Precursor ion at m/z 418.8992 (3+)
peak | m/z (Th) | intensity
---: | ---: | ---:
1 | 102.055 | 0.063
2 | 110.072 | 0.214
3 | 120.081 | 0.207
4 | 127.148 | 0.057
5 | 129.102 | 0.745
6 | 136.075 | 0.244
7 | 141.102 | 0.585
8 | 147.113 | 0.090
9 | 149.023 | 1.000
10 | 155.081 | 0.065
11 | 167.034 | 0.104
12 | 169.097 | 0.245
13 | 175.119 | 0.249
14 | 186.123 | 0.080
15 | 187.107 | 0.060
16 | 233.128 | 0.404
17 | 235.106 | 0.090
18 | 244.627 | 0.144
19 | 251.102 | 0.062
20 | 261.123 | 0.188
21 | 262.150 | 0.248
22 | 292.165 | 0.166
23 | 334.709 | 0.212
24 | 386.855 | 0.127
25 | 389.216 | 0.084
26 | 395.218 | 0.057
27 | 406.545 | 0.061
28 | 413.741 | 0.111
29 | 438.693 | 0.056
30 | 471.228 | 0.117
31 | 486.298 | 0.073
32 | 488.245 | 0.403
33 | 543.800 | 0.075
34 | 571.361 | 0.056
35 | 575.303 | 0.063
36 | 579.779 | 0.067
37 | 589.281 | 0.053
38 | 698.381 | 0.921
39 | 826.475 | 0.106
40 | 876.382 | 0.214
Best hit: APPYKPIPESR
How sure: 99%
PTMs: none; Calculated mass: 1253.6768 Da; Intensity explained: 53%; Neutral mass: 1253.676 Da; Residues the ladder does not order: P3-Y4, P6-I7, P8-E9
Identified fragments: 102.055 = Imm-E | 136.075 = Imm-Y | 141.102 = a2+ | 169.097 = b2+ | 175.119 = y1+ | 233.128 = internal-PY-CO | 244.627 = y4++ | 261.123 = internal-PY | 262.150 = y2+ | 292.165 = y5-H2O++ | 389.216 = internal-PYK | 395.218 = y10+++ | 413.741 = y7++ | 488.245 = y4+ | 543.800 = y9++ | 698.381 = y6+ | 826.475 = y7+

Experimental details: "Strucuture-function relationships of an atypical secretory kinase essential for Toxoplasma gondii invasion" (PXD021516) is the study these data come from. Sample: Toxoplasma gondii GT1. Enzymatic digestion was performed using trypsin. Analysis was carried out on Q Exactive Plus.